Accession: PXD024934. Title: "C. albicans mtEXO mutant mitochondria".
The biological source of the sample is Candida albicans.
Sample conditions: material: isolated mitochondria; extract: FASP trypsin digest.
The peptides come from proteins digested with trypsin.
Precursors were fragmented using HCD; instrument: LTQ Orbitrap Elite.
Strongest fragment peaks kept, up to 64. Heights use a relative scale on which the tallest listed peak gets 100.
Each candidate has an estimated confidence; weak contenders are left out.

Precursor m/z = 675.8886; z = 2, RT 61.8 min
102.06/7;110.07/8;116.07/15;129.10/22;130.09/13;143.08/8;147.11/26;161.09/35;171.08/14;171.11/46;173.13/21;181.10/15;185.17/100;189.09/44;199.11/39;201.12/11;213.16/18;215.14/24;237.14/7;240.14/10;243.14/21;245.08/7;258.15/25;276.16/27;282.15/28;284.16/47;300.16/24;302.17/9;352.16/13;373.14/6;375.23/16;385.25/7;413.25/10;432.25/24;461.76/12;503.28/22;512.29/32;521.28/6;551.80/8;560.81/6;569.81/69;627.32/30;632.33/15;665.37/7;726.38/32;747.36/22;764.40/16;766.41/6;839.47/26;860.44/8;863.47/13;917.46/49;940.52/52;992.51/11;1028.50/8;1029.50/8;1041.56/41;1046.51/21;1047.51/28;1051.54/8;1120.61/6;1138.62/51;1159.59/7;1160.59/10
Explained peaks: 147.11 is y1, 276.16 is y2, 375.23 is y3, 512.29 is y4, 627.32 is y5, 726.38 is y6, 839.47 is y7, 940.52 is y8, 1041.56 is y9, 521.28 is y9++, 1138.62 is y10, 569.81 is y10++, 213.16 is b2, 129.10 is y1-H2O, 130.09 is y1-NH3, 258.15 is y2-H2O, 461.76 is y8-H2O++, 1120.61 is y10-H2O, 560.81 is y10-H2O++, 185.17 is a2, 171.11 is int PT-CO, 181.10 is int PT-H2O, 199.11 is int PT, 215.14 is int TL, 237.14 is int HV, 282.15 is int PTT-H2O, 300.16 is int PTT, 352.16 is int VDH, 102.06 is E immonium, 110.07 is H immonium
Candidate: VIPTTLVDHVEK - 0.99
Theoretical neutral mass: 1349.7555 Da; Error: +5.3 ppm; Matched intensity: 60%; Cleavages seen: 10 of 11; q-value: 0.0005; Protein match: Acetyl-CoA hydrolase (ACH1, P83773); Taxon: Candida albicans; Measured neutral mass: 1349.763 Da; Residues the ladder does not order: V1-I2
Probably co-isolated: TSLEGLDEAGVEK, 2+, precursor 674.34. Ions: 189.09 is b2, 302.17 is b3, 432.25 is y4, 503.28 is y5, 632.33 is y6, 747.36 is y7, 860.44 is y8, 917.46 is y9, 1046.51 is y10, 1159.59 is y11